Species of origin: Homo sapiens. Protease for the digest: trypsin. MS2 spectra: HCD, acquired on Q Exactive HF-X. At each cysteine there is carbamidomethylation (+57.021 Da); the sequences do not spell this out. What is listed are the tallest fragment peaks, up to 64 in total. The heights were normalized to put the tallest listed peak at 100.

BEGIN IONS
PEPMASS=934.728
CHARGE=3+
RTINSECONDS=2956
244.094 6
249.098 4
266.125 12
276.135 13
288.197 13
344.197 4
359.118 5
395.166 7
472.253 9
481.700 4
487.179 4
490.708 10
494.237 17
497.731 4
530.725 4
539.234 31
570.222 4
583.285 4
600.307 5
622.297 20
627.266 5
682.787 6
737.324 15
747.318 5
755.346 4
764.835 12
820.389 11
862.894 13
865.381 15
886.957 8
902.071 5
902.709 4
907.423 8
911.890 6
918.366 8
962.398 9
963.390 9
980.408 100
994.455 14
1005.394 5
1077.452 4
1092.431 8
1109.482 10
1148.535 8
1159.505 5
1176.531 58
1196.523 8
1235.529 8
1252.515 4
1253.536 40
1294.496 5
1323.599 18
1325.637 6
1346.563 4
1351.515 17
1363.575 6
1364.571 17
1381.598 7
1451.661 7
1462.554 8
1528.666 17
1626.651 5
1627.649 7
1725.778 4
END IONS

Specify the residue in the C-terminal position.
The residue is lysine (K).

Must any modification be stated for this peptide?
Reportable modification: yes; phosphorylation on S21 and a SILAC label on K24.

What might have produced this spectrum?
HQEVQDQDPVFQGSDSSGYQS[Phospho]DHK[Label:2H(4)] (prob. 99%)

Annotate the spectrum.
internal-QD (244.094), b2-NH3 (249.098), b2 (266.125), internal-FQ (276.135), y2 (288.197), internal-PVF (344.197), internal-DQD (359.118), b3 (395.166), internal-PVFQ (472.253), b8-H2O²⁺ (481.700), internal-QDQD (487.179), b8²⁺ (490.708), b4 (494.237), y9-H3PO4²⁺ (497.731), b9-NH3²⁺ (530.725), b9²⁺ (539.234), y4 (570.222), y5-H3PO4 (600.307), b5 (622.297), y12-H3PO4²⁺ (627.266), b6 (737.324), y14-H3PO4²⁺ (764.835), y7-H3PO4 (820.389), y16-H3PO4²⁺ (862.894), b7 (865.381), prec-H3PO4³⁺ (902.071), y8-H3PO4 (907.423), y16²⁺ (911.890), y7 (918.366), b8-H2O (962.398), b8-NH3 (963.390), b8 (980.408), y9-H3PO4 (994.455), y8 (1005.394), b9 (1077.452), y9 (1092.431), y10-H3PO4 (1109.482), a10 (1148.535), b10-NH3 (1159.505), b10 (1176.531), y11-H3PO4 (1196.523), y12-H3PO4 (1253.536), y11 (1294.496), b11 (1323.599), y12 (1351.515), y13-H3PO4 (1381.598), b12 (1451.661), y13-NH3 (1462.554), y14-H3PO4 (1528.666), y14 (1626.651), y14+i (1627.649)

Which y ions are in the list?
y2, y4, y7, y8, y9, y11, y12, y14 and y16.